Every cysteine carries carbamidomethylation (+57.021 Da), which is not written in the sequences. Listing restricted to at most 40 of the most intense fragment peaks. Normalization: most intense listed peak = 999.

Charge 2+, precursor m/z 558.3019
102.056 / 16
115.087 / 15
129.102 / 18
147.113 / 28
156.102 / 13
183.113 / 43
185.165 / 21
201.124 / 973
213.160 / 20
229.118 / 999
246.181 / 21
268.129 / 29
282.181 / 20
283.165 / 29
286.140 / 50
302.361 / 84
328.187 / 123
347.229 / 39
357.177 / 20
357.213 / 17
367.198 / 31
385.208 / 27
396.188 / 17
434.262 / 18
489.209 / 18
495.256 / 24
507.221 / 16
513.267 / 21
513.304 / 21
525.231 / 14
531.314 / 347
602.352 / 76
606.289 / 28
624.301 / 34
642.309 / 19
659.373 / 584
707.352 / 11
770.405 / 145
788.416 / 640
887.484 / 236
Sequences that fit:
* DLVEGAPSTVK (99%)
Theoretical neutral mass: 1114.5870 Da; Error: +2.0 ppm; Matched intensity: 91%; Bonds covered: 9 of 10; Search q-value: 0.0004; Taxon: Legionella pneumophila; Neutral mass: 1114.589 Da
Peaks accounted for: [(147.113, "y1"), (246.181, "y2"), (347.229, "y3"), (434.262, "y4"), (531.314, "y5"), (602.352, "y6"), (659.373, "y7"), (788.416, "y8"), (887.484, "y9"), (229.118, "b2"), (328.187, "b3"), (129.102, "y1-H2O"), (513.304, "y5-H2O"), (770.405, "y8-H2O"), (201.124, "a2"), (185.165, "internal-LV-CO"), (213.160, "internal-LV"), (268.129, "internal-VEG-H2O"), (286.140, "internal-VEG"), (357.177, "internal-VEGA"), (385.208, "internal-PSTV"), (102.056, "Imm-E")]

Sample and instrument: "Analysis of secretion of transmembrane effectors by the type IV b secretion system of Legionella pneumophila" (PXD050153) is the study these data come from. The sample derives from Legionella pneumophila. Protease: trypsin. Mass spectrometer Q Exactive, fragmentation HCD.